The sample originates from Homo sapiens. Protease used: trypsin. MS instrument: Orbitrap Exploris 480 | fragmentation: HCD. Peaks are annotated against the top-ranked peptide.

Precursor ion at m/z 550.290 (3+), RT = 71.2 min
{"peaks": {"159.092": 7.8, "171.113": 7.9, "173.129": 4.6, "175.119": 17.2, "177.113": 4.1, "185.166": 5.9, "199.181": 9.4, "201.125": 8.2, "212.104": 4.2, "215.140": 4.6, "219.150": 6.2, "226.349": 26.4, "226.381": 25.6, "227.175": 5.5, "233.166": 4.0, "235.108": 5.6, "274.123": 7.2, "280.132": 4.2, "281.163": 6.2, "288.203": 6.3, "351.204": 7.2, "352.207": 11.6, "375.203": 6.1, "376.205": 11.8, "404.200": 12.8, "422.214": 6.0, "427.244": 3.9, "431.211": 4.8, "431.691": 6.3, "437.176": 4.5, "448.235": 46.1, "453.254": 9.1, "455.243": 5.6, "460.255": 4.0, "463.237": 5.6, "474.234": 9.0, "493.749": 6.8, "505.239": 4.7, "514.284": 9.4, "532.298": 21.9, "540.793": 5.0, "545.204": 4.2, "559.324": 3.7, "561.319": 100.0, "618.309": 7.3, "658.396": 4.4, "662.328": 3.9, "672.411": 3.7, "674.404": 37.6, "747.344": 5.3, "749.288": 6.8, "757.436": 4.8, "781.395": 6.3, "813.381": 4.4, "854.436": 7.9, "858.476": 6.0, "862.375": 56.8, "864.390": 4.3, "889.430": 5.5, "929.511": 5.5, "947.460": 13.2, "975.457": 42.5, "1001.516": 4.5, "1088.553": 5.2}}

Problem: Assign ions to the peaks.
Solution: 175.119 (y1), 288.203 (y2), 448.235 (y3), 561.319 (y4), 281.163 (y4++), 674.404 (y5), 171.113 (b2), 455.243 (b4), 618.309 (b5), 747.344 (b6), 862.375 (b7), 431.691 (b7++), 975.457 (b8), 1088.553 (b9), 431.211 (y3-NH3), 427.244 (a4), 947.460 (a8), 199.181 (internal-II-CO), 227.175 (internal-II), 274.123 (internal-IC[+57.0215]), 545.204 (internal-HYED)

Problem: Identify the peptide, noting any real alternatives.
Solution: LGFHYEDIIIC[+57.0215]LR (firm)

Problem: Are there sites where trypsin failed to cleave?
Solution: No, none.